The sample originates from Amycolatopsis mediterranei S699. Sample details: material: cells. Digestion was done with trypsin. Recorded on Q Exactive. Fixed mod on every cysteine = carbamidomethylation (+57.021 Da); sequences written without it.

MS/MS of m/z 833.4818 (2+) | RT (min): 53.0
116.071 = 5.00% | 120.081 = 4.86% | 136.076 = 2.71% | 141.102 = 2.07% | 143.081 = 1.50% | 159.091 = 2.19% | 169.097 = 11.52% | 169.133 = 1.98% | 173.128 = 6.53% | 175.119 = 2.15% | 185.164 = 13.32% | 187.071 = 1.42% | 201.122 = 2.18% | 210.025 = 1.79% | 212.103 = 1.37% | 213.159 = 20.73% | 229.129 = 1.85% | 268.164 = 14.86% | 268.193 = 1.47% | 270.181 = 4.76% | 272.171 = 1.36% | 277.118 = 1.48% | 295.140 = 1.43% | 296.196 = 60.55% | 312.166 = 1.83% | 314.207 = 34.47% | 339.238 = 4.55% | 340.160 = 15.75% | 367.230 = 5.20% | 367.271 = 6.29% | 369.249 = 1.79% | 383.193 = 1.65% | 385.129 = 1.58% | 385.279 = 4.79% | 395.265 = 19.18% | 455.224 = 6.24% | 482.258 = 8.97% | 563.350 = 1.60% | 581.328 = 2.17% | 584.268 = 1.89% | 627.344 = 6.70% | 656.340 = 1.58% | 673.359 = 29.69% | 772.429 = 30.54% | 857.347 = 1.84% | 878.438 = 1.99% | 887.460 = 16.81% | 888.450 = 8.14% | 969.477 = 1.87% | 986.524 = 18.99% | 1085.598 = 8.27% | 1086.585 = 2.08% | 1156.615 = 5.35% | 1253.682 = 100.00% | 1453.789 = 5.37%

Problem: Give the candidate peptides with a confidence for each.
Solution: VLTVPAVVDVPTTGAAR (confidence 0.99)

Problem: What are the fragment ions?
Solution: 175.119 -> y1+, 673.359 -> y7+, 772.429 -> y8+, 887.460 -> y9+, 986.524 -> y10+, 1085.598 -> y11+, 1156.615 -> y12+, 1253.682 -> y13+, 627.344 -> y13++, 1453.789 -> y15+, 213.159 -> b2+, 314.207 -> b3+, 229.129 -> y2-NH3+, 656.340 -> y7-NH3+, 296.196 -> b3-H2O+, 395.265 -> b4-H2O+, 563.350 -> b6-H2O+, 185.164 -> a2+, 141.102 -> internal PA-CO, 143.081 -> internal AA, 169.097 -> internal PA, 173.128 -> internal TV-CO, 201.122 -> internal TV, 268.164 -> internal VPA, 270.181 -> internal AVV, 367.230 -> internal VPAV, 482.258 -> internal PAVVD, 581.328 -> internal PAVVDV

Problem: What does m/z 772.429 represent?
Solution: You are looking at y8+ at m/z 772.429, which corresponds to the last 8 residues (VPTTGAAR), charge 1+.

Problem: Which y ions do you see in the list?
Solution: y1, y7, y8, y9, y10, y11, y12, y13 and y15.

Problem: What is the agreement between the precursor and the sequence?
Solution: Theoretical m/z = 833.4803, thus error = +1.8 ppm.